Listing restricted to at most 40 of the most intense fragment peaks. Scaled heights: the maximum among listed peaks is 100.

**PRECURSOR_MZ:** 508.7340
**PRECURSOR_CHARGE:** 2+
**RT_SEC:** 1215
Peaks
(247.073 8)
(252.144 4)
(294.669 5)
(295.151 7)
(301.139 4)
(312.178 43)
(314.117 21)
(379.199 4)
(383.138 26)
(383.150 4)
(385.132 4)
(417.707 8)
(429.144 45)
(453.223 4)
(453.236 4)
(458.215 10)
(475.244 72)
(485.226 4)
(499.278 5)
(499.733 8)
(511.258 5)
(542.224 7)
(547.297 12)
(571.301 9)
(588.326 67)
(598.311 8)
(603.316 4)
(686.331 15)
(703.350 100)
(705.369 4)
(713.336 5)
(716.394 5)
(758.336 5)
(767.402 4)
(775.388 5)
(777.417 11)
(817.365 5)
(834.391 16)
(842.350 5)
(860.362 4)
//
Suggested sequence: [Glu->pyro-Glu]-EAMDLYHR
Probability correct: 90%
PTMs: cyclisation to pyroglutamate on the N-terminus
Formula: C44H65N13O13S
Theoretical neutral mass: 1015.4545 Da
Mass error: -1.1 ppm
Backbone bonds with an ion: 7 of 7
Observed mass: 1015.453 Da
Order not fixed by the main ion series: none
Peaks accounted for:
247.073 → internal MD
294.669 → y4^2+
295.151 → y2-NH3
312.178 → y2
314.117 → b3
417.707 → y6^2+
429.144 → b4
453.223 → y7^2+
458.215 → y3-NH3
475.244 → y3
499.733 → precursor-H2O^2+
542.224 → b5
571.301 → y4-NH3
588.326 → y4
686.331 → y5-NH3
703.350 → y5
817.365 → y6-NH3
834.391 → y6
842.350 → b7

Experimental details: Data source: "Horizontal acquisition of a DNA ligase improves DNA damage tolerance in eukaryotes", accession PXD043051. The sample was taken from Adineta vaga. Experimental condition: material: whole animal soluble protein extract. Proteins were subjected to digestion with trypsin. For these measurements the instrument was timsTOF Pro.